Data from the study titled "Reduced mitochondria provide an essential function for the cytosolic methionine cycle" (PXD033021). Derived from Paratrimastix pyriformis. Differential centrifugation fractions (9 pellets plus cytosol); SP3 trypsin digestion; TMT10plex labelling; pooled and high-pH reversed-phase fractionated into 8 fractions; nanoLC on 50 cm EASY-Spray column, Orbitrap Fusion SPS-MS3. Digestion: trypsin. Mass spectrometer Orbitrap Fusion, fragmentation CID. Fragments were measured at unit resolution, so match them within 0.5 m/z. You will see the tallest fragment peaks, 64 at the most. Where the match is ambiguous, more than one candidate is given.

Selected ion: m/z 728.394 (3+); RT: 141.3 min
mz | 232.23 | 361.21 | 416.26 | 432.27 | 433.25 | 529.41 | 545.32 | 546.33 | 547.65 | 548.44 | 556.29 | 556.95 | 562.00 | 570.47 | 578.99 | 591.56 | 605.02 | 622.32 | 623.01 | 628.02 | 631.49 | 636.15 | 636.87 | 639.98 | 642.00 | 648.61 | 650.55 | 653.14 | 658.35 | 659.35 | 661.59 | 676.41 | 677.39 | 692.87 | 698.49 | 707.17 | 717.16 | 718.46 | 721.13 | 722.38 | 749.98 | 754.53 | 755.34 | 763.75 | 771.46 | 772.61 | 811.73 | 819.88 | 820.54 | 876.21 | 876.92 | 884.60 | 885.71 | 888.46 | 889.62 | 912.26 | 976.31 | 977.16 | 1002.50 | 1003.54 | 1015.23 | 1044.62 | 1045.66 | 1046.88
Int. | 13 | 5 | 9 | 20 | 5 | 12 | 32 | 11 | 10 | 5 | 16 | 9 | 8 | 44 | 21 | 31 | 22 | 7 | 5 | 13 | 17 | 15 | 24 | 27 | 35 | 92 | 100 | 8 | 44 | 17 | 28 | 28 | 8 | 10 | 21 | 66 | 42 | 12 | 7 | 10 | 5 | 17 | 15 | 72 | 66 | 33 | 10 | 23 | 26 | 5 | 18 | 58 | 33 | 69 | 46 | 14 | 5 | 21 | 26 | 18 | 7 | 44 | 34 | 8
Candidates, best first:
* [TMT6plex]-WIFPDNHC[Carbamidomethyl]IILLAEGR: 0.99
Modified residues: a TMT 6/10/11-plex tag on the N-terminus and carbamidomethylation on C8 | Calculated monoisotopic mass: 2182.1560 Da | Matched intensity: 67% | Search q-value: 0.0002 | Organism: Paratrimastix pyriformis | Measured neutral mass: 2182.160 Da | Stretches of unproven order: P4-D5, G15-R16
Peaks accounted for: 232.23 is y(2); 361.21 is y(3); 416.26 is b(1); 432.27 is y(4); 433.25 is y(4) 13C; 529.41 is b(2); 545.32 is y(5); 546.33 is y(5) 13C; 570.47 is b(7)^2; 591.56 is y(10)^2; 648.61 is y(11)^2; 650.55 is b(8)^2; 658.35 is y(6); 659.35 is y(6) 13C; 676.41 is b(3); 677.39 is b(3) 13C; 707.17 is b(9)^2; 722.38 is prec-H2O^3; 754.53 is y(13)^2 or b(10)-H2O^2; 763.75 is b(10)^2; 771.46 is y(7); 772.61 is y(7) 13C; 819.88 is b(11)^2; 884.60 is y(15)^2 or y(8); 888.46 is b(5); 889.62 is b(5) 13C; 912.26 is b(13)^2; 1002.50 is b(6); 1003.54 is b(6) 13C; 1044.62 is y(9); 1045.66 is y(9) 13C